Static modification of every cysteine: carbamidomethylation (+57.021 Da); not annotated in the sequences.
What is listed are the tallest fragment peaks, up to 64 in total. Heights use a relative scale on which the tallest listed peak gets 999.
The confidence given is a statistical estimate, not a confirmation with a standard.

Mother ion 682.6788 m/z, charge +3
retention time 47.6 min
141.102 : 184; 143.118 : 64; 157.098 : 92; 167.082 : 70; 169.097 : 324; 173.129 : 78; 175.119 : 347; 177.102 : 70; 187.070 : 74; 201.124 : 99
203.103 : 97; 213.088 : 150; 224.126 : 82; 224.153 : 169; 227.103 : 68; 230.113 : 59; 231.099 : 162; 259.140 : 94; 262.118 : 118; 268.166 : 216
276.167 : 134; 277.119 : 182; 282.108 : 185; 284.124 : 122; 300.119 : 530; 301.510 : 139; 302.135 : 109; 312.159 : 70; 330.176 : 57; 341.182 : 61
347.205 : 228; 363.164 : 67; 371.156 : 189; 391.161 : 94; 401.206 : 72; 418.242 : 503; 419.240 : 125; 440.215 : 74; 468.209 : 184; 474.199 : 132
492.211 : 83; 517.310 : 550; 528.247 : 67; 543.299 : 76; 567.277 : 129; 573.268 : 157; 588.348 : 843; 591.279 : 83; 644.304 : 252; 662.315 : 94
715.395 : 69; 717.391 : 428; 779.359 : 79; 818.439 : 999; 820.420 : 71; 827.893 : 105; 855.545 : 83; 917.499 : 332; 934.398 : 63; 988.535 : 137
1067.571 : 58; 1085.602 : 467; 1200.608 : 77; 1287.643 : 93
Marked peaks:
175.119: y1 +R
276.167: y2 +T
347.205: y3 +A
418.242: y4 +A
517.310: y5 +V
588.348: y6 +A
717.391: y7 +E
818.439: y8 +T
917.499: y9 +V
988.535: y10 +A
1085.602: y11 +P
543.299: y11++
262.118: b3 +GGF
391.161: b4 +E
492.211: b5 +T
591.279: b6 +V
662.315: b7 +A
259.140: y2-NH3
330.176: y3-NH3
401.206: y8-NH3++
474.199: b5-H2O
573.268: b6-H2O
644.304: b7-H2O
363.164: a4
141.102: int AP-CO
169.097: int AP
173.129: int TV-CO
201.124: int TV
203.103: int ET-CO
213.088: int DP
231.099: int ET
268.166: int VAP
277.119: int FE
282.108: int PSD-H2O
284.124: int DPA
300.119: int PSD
302.135: int TEA
371.156: int APSD
468.209: int PSDPA
567.277: int PSDPAV
Shortlist:
1) GGFETVAPSDPAVTEAVAATR, very strong
PTMs: none
Molecular formula: C88H140N24O32
Precursor error: +3.9 ppm
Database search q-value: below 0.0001
Precursor neutral mass: 2045.015 Da
Residues the ladder does not order: G1-F3, P8-D10

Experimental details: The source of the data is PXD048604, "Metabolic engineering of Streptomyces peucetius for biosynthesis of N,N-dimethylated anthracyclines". Derived from Streptomyces peucetius subsp. caesius. Digestion enzyme: trypsin. Mass spectrometer Q Exactive HF, fragmentation HCD.